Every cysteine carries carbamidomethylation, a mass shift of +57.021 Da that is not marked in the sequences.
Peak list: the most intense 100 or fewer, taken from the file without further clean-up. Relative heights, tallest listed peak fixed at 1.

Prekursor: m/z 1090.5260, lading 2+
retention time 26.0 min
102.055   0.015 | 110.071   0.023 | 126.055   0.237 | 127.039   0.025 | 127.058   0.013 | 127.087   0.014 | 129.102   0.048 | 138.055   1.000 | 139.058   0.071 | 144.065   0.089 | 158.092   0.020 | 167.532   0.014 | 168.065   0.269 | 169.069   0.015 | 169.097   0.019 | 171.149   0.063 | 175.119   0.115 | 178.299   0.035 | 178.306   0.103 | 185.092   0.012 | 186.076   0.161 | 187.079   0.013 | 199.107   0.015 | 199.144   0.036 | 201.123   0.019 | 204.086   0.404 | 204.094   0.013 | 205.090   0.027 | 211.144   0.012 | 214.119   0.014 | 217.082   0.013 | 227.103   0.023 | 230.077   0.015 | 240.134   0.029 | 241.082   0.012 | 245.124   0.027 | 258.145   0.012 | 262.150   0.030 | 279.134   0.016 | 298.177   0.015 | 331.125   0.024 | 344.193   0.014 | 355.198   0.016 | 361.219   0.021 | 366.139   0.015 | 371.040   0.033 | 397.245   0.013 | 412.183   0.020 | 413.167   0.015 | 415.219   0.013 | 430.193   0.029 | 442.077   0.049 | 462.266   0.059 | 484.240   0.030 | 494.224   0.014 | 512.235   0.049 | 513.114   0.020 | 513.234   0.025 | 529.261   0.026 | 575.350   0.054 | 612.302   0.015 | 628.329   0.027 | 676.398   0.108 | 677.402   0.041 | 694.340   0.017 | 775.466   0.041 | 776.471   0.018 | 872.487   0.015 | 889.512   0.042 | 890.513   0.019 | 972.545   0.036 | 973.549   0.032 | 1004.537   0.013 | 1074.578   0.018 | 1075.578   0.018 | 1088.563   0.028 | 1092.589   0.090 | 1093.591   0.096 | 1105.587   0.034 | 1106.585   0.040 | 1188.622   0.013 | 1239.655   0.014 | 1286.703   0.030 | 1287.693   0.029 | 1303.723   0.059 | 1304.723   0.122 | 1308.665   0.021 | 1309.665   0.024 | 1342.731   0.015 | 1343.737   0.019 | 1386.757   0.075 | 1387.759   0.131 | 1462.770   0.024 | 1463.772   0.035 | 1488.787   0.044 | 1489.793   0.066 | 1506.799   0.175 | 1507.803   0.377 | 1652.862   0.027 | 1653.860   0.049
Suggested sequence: VVTDN(+876.32)VTLTVSR (confidence 90%)
Monoisotopic mass: 2179.0366 Da
Mass error: +0.4 ppm
Protein match: Basement membrane-specific heparan sulfate proteoglycan core protein (O3P69_003490, A0AAW0UMJ9)
Organism: Scylla paramamosain
Measured neutral mass: 2179.037 Da
Explained peaks:
ox HexNAc fragment: 138.055
ox HexNAc fragment isotope: 139.058
ox HexNAc fragment: 144.065
y1-NH3+: 158.092
ox HexNAc-2H2O: 168.065
ox HexNAc-2H2O isotope: 169.069
a2+: 171.149
y1+: 175.119
ox HexNAc-H2O: 186.076
ox HexNAc-H2O isotope: 187.079
b2+: 199.144
int(VT): 201.123
ox HexNAc: 204.086
ox HexNAc isotope: 205.090
int(NV): 214.119
int(TD): 217.082
int(DN): 230.077
y2-NH3+: 245.124
y2+: 262.150
int(TDN): 331.125
y3-NH3+: 344.193
y3+: 361.219
ox HexHexNAc: 366.139
b4+: 415.219
int(VTDN): 430.193
y4+: 462.266
b5-NH3+: 512.235
b5-NH3+ isotope: 513.234
b5+: 529.261
y5+: 575.350
b6+: 628.329
y6+: 676.398
y6+ isotope: 677.402
y7+: 775.466
y7+ isotope: 776.471
y8-NH3+: 872.487
y8+: 889.512
y8+ isotope: 890.513
y9+: 1004.537
y10-NH3+: 1088.563
y10+: 1105.587
y10+ isotope: 1106.585
Y0+: 1303.723
Y1+: 1506.799
Y1+Fuc+: 1652.862
Y1+Fuc+ isotope: 1653.860

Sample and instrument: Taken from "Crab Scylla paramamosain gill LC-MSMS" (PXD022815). The sample was prepared from Scylla paramamosain. Cleavage enzyme: trypsin. Precursors were fragmented using HCD; instrument: Orbitrap Fusion Lumos.